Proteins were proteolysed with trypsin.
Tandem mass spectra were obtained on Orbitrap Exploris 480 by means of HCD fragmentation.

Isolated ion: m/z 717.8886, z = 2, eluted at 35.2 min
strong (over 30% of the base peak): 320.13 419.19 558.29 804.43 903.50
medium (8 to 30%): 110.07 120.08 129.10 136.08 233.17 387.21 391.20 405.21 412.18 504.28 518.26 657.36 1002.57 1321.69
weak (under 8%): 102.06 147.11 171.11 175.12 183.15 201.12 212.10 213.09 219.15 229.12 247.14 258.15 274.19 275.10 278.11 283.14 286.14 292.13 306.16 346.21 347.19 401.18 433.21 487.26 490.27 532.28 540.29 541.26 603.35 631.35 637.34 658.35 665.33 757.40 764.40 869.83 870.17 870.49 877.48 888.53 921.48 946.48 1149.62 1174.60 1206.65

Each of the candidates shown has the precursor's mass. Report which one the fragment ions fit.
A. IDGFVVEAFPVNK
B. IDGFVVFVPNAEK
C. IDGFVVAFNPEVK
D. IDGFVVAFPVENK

Candidate B. b and y ions matched in the spectrum: 13 for A, 15 for B, 12 for C and 13 for D.

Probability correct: 0.99
Annotated peaks:
102.06 imm E
120.08 imm F
129.10 y1-H2O
147.11 y1
201.12 a2
212.10 internal PN
219.15 internal FV-CO
229.12 b2
247.14 internal FV
258.15 a3
283.14 internal PNA
286.14 b3
320.13 internal DGF
346.21 internal FVV
347.19 y3
405.21 a4
412.18 internal PNAE
419.19 internal DGFV
433.21 b4
504.28 a5
532.28 b5
541.26 y5-NH3
558.29 y5
603.35 a6
631.35 b6
657.36 y6
804.43 y7
877.48 b8
903.50 y8
1002.57 y9
1206.65 y11
1321.69 y12